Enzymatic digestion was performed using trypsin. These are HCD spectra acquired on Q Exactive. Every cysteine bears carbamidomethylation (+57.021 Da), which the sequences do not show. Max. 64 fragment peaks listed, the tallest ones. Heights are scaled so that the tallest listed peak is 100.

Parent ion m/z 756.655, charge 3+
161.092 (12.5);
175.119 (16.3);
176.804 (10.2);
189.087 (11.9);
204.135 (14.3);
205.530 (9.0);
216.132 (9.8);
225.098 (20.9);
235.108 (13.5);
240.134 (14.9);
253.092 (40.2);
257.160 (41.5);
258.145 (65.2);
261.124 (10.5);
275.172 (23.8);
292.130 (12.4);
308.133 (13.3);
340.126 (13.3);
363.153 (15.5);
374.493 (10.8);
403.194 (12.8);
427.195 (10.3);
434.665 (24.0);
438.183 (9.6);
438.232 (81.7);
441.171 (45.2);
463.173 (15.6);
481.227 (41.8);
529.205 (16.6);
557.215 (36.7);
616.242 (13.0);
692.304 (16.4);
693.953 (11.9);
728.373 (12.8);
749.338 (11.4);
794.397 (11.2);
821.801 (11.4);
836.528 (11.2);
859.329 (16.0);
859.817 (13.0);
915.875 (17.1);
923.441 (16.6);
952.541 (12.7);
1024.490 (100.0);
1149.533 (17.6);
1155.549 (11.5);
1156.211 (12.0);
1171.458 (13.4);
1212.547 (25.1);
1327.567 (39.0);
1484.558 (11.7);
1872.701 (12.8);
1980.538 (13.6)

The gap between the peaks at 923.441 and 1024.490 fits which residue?
Taking the difference yields 101.049, in agreement with threonine (T), residue mass 101.048.

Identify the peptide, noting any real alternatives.
1. TSHDFESHDGMTEENLYQK [99%]

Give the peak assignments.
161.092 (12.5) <a2>;
175.119 (16.3) <n/a>;
176.804 (10.2) <n/a>;
189.087 (11.9) <b2>;
204.135 (14.3) <n/a>;
205.530 (9.0) <n/a>;
216.132 (9.8) <n/a>;
225.098 (20.9) <int SH>;
235.108 (13.5) <n/a>;
240.134 (14.9) <n/a>;
253.092 (40.2) <int HD>;
257.160 (41.5) <y2-H2O>;
258.145 (65.2) <y2-NH3>;
261.124 (10.5) <n/a>;
275.172 (23.8) <y2>;
292.130 (12.4) <int YQ>;
308.133 (13.3) <b3-H2O>;
340.126 (13.3) <int SHD>;
363.153 (15.5) <n/a>;
374.493 (10.8) <n/a>;
403.194 (12.8) <n/a>;
427.195 (10.3) <n/a>;
434.665 (24.0) <n/a>;
438.183 (9.6) <n/a>;
438.232 (81.7) <y3>;
441.171 (45.2) <b4>;
463.173 (15.6) <n/a>;
481.227 (41.8) <n/a>;
529.205 (16.6) <int HDFE>;
557.215 (36.7) <b10(2+)>;
616.242 (13.0) <n/a>;
692.304 (16.4) <n/a>;
693.953 (11.9) <n/a>;
728.373 (12.8) <n/a>;
749.338 (11.4) <n/a>;
794.397 (11.2) <y6>;
821.801 (11.4) <n/a>;
836.528 (11.2) <n/a>;
859.329 (16.0) <b15(2+)>;
859.817 (13.0) <n/a>;
915.875 (17.1) <b16(2+)>;
923.441 (16.6) <y7>;
952.541 (12.7) <n/a>;
1024.490 (100.0) <y8>;
1149.533 (17.6) <n/a>;
1155.549 (11.5) <y9>;
1156.211 (12.0) <n/a>;
1171.458 (13.4) <n/a>;
1212.547 (25.1) <y10>;
1327.567 (39.0) <y11>;
1484.558 (11.7) <n/a>;
1872.701 (12.8) <n/a>;
1980.538 (13.6) <n/a>

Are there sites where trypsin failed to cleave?
Missed cleavages: none.

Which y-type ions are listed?
y2, y3, y6, y7, y8, y9, y10 and y11.